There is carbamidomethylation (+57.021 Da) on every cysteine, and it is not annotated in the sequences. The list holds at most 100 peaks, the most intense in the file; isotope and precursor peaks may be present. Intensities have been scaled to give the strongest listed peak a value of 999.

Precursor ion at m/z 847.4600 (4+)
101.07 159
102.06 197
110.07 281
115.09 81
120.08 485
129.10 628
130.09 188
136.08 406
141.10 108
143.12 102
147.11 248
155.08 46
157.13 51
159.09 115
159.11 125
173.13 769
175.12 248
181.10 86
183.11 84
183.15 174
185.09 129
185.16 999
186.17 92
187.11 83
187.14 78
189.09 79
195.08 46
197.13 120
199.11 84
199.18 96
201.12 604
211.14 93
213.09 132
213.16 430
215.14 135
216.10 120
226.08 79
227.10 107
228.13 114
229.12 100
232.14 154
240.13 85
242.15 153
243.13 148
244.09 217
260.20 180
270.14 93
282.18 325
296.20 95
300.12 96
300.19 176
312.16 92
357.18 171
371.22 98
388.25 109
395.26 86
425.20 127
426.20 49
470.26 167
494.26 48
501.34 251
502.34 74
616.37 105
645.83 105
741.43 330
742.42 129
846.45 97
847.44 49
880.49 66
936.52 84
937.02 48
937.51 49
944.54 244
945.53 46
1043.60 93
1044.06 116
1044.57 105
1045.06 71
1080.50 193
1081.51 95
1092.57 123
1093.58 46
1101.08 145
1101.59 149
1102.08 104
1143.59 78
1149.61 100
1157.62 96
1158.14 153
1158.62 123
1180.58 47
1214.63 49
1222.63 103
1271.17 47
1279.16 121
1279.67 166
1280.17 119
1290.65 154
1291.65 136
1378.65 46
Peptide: VLSLETSVNELNSQLNESKEKVSQLDIQIK via the M+1 peak
ID confidence: 0.90
Could also be: none found
Modified residues: none
Formula: C145H249N39O53
Explained intensity: 40%
Bonds covered: 14 of 29
Protein: Early endosome antigen 1 (EEA1, Q15075)
Location: 616-645
Species: Homo sapiens
Measured neutral mass: 3385.811 Da (M+1 peak)
Fragment assignments: 185.16 [a2]; 129.10 [y1-H2O]; 213.16 [b2]; 282.18 [b3-H2O]; 501.34 [y4]; 147.11 [y1]; 944.54 [y8]; 102.06 [E immonium]; 130.09 [y1-NH3]; 260.20 [y2]; 300.19 [b3]; 357.18 [int NEL]; 470.26 [int QLDI]; 101.07 [Q immonium]; 1101.59 [y19++ M+1]; 1101.08 [y19++]; 1092.57 [y19-NH3++]; 1279.16 [y22++]; 1044.06 [y18++]; 388.25 [y3]; 616.37 [y5]; 1044.57 [y18++ M+1]; 1102.08 [y19++ M+2]; 371.22 [y3-NH3]; 1157.62 [y20++]; 1043.60 [y9]; 186.17 [a2 M+1]; 395.26 [b4-H2O]; 936.52 [y16++]; 502.34 [y4 M+1]; 1045.06 [y18++ M+2]; 937.02 [y16++ M+1]

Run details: The sample analysed here came from Homo sapiens. Breast tumor biopsy proteomes were interpreted against reference proteome profiles of primary mammary fibroblasts (quiescent, TGFβ- or IL-1β-treated) and of a breast carcinoma cell line. This dataset holds the reference profile of untreated ZR-75-1 breast cancer cells, cytoplasmic fraction, analysed by label-free shotgun proteomics. The peptides come from proteins digested with trypsin. Fragmentation | HCD.